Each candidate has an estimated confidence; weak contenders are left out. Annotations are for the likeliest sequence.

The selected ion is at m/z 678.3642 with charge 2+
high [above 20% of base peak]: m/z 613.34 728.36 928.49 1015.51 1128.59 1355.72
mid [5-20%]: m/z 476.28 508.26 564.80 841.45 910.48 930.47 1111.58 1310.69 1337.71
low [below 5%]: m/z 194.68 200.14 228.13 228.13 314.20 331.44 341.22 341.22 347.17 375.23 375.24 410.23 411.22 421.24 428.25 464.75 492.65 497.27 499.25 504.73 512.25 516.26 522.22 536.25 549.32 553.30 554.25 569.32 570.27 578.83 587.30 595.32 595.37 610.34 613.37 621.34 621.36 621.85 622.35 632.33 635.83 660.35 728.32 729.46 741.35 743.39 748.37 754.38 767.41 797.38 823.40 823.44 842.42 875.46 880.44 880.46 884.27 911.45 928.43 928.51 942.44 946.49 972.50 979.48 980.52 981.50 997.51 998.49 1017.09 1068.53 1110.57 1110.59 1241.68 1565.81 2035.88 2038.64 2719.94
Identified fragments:
ion	m/z
y3	375.23
y4	476.28
y5	613.34
y6	728.36
y7	841.45
y7++	421.24
y8	928.49
y8++	464.75
y9	1015.51
y9++	508.26
y10	1128.59
y10++	564.80
y11	1241.68
y11++	621.34
b2	228.13
b3	341.22
b4	428.25
b7	743.39
b8	880.46
b9	981.50
b10	1068.53
y5-H2O	595.32
y7-H2O	823.44
y8-H2O	910.48
y8-NH3	911.45
y9-H2O	997.51
y9-NH3	998.49
y9-H2O++	499.25
y10-H2O	1110.59
y10-NH3	1111.58
b4-H2O	410.23
b5-H2O	497.27
b6-H2O	610.34
a2	200.14
parent	1355.72
internal LLS	314.20
Peptide candidates:
* [+57.0215]-GLLSSLDHTSIR, fairly confident
Modifications: carbamidomethylation on the N-terminus; Elemental formula: C57H98N18O20; Monoisotopic mass: 1354.7205 Da; Error: -4.9 ppm; Share of listed intensity explained: 79%; Cleavages seen: 10 of 11; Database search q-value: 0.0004; Measured neutral mass: 1354.714 Da; Order taken from the database: I11-R12

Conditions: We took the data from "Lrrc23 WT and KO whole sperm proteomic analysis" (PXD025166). The sample analysed here came from Mus musculus. Recorded for this sample: material: sperm; genotype: wild type; extract: urea lysate, trypsin digest. Proteolysis: trypsin. Instrument for these spectra: timsTOF Pro.